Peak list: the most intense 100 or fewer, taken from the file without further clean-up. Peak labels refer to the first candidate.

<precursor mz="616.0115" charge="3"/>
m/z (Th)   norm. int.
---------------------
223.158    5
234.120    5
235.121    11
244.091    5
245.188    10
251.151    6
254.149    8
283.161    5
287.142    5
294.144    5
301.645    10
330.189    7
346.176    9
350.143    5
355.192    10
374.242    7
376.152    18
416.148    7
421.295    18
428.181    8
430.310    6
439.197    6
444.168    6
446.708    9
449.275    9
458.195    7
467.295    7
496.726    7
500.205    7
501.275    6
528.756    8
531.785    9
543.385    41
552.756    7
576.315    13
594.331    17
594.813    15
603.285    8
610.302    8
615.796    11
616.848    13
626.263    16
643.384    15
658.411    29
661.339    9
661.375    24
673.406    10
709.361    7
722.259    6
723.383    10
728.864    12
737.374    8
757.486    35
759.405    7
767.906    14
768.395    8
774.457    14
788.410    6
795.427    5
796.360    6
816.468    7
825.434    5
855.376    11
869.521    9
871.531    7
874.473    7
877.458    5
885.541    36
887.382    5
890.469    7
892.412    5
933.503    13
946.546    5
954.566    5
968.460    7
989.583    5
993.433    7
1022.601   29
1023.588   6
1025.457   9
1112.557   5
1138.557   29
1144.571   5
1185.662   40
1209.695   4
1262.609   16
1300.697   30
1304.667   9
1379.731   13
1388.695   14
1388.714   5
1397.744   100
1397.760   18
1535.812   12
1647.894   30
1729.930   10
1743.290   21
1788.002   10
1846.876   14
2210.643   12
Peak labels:
| m/z | ion |
|---|---|
| 235.121 | int. HP |
| 251.151 | int. LH |
| 376.152 | int. PN[Deamidated]Y |
| 430.310 | y4 |
| 543.385 | y5 |
| 594.813 | b10++ |
| 658.411 | y6 |
| 661.375 | b6 |
| 728.864 | b13-NH3++ |
| 737.374 | b13++ |
| 757.486 | y7 |
| 759.405 | y13-NH3++ |
| 767.906 | y13++ |
| 885.541 | y8 |
| 1022.601 | y9 |
| 1185.662 | y10 |
| 1300.697 | y11 |
| 1379.731 | y12-H2O |
| 1397.744 | y12 |
| 1647.894 | y14 |
| 1729.930 | y15-NH3 |
First choice: VVLHPN[Deamidated]YHQVDIGLIK
Assignment confidence: secure, 99%
Modified residues: deamidation on N6
Theoretical neutral mass: 1845.0149 Da
Intensity explained: 42%
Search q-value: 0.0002
From protein: Haptoglobin-related protein (HPR, P00739)
Species: Homo sapiens
Observed mass: 1845.013 Da
Stretches of unproven order: L14-K16

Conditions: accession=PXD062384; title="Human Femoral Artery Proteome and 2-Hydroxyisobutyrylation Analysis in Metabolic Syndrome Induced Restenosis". The sample is from Homo sapiens. Digestion was done with trypsin. MS used: timsTOF Pro. Fragments with a clear isotope pattern were recalculated as singly charged ions.